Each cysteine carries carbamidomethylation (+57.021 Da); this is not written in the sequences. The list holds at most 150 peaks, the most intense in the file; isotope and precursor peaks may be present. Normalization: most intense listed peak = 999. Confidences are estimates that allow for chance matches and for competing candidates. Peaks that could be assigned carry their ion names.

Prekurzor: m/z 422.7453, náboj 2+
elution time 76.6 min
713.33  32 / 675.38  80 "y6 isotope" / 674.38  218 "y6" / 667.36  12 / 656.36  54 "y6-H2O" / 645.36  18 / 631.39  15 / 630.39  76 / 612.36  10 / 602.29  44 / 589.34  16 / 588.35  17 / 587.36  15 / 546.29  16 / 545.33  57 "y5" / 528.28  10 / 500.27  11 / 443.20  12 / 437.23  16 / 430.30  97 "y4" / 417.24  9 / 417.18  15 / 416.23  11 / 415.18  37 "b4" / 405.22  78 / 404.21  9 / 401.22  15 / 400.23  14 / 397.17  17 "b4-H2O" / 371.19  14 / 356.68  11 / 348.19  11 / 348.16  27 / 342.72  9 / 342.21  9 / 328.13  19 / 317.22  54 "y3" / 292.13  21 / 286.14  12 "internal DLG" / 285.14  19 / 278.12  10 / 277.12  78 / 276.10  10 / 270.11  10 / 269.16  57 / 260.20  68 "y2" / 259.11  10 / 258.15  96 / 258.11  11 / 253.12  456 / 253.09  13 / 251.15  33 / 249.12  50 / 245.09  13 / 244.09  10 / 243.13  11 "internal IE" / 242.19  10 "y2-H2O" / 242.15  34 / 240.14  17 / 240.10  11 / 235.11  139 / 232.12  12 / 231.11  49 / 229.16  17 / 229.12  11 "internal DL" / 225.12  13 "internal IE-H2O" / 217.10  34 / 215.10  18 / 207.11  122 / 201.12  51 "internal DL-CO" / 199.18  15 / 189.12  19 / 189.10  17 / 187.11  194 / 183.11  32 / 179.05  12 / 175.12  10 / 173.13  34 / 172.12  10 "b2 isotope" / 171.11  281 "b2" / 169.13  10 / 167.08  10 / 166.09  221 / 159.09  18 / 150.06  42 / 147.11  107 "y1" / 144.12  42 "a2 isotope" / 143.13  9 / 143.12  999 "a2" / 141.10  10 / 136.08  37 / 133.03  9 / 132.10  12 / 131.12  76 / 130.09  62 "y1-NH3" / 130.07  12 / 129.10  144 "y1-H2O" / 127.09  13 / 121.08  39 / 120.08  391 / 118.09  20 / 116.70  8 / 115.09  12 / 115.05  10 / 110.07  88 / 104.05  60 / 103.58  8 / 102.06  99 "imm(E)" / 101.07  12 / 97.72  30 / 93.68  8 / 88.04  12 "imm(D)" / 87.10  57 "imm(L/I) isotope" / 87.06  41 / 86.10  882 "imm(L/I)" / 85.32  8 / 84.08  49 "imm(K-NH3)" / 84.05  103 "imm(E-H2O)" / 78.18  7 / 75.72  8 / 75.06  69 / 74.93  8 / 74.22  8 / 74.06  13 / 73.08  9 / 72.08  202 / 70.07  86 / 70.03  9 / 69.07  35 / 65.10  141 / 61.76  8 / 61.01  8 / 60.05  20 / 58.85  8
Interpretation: GIEDLGLK
Confidence: 0.80
Also possible: GLEDLGIK 0.20
I/L variants: identical fragment masses.

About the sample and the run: Biological source: Nematostella vectensis. Protein digestion was performed with trypsin. These are HCD spectra acquired on Q Exactive.